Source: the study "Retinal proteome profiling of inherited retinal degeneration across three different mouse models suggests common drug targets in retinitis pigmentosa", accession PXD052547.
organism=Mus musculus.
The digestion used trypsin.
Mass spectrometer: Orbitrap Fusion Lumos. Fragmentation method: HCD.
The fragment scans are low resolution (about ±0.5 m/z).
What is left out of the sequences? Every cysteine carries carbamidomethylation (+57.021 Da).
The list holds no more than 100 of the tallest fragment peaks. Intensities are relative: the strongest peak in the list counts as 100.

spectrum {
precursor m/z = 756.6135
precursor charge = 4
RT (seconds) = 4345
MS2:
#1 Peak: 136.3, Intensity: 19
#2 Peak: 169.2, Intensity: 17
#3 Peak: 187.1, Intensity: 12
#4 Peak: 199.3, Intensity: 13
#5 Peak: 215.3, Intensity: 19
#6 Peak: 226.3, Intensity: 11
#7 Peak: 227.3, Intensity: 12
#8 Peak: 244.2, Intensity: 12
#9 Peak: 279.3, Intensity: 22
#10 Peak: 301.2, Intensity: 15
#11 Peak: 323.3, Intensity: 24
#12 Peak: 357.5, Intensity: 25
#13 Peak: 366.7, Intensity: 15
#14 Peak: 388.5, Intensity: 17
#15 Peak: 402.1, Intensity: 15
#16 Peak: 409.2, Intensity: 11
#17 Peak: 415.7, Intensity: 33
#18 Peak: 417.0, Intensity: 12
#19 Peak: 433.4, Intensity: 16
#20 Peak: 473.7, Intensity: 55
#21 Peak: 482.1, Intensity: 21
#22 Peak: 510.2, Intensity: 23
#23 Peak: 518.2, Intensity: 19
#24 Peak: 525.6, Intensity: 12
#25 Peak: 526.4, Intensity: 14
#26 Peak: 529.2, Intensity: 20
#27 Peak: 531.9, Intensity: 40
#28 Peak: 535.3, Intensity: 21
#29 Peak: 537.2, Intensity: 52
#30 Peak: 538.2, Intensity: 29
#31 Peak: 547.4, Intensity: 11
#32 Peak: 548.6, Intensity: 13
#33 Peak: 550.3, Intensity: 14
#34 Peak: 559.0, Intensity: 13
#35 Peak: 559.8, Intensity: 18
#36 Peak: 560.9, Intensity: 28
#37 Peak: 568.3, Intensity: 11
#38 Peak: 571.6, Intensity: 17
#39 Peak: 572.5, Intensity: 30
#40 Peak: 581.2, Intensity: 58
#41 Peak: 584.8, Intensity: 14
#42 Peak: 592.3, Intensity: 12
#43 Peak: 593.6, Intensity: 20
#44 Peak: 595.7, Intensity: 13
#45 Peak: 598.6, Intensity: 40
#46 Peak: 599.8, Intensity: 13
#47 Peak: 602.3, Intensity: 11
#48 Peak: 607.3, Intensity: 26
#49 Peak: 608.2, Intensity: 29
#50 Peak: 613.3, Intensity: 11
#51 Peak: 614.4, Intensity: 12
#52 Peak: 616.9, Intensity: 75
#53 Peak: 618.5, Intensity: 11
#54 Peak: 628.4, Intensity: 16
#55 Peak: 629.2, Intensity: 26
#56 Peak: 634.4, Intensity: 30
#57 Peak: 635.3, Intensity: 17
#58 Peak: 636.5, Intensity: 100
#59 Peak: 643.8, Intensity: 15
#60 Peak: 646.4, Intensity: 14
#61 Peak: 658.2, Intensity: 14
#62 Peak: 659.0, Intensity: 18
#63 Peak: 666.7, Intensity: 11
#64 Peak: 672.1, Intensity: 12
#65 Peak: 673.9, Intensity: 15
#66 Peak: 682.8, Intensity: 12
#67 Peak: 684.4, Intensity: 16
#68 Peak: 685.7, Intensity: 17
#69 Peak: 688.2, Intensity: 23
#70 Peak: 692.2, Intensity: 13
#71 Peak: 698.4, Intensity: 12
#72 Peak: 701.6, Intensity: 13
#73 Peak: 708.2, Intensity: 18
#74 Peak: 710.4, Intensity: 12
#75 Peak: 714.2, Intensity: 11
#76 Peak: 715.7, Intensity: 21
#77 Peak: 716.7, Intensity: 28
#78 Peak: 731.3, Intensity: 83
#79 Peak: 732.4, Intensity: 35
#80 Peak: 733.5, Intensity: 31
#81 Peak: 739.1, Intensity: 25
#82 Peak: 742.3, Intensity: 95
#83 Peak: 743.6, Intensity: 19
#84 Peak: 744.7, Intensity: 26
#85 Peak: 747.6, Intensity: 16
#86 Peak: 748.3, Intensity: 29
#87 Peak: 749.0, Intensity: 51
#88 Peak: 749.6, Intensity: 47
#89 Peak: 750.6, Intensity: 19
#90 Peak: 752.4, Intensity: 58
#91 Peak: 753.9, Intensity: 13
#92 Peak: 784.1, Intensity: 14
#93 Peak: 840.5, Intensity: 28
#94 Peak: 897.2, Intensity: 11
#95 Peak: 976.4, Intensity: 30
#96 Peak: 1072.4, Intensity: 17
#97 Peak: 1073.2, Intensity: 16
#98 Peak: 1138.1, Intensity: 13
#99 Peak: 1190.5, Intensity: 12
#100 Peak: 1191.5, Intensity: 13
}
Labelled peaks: y2 = 244.2, y3 = 301.2, y5 = 535.3, y6 = 636.5, y7 = 749.6, y17++ = 897.2, b6 = 731.3, b7++ = 415.7, b8++ = 473.7, b9++ = 537.2, b10++ = 581.2, b20++ = 1072.4, y5-NH3 = 518.2, y14++ or b13++ = 716.7, b21++ or y22-H2O++ = 1138.1, prec-H2O++++ = 752.4, b6 M+1 = 732.4, y7 M+1 = 750.6
Top candidate: YRLPSNVDQSALSCSLSADGMLTFSGPK, carrying a sodium ion in place of a proton (+21.982 Da) at an undetermined site
Certainty: 90%
Protein match: Alpha-crystallin A chain (Cryaa, P24622)
Residues: 141-168
Species: Mus musculus
Precursor neutral mass: 3022.425 Da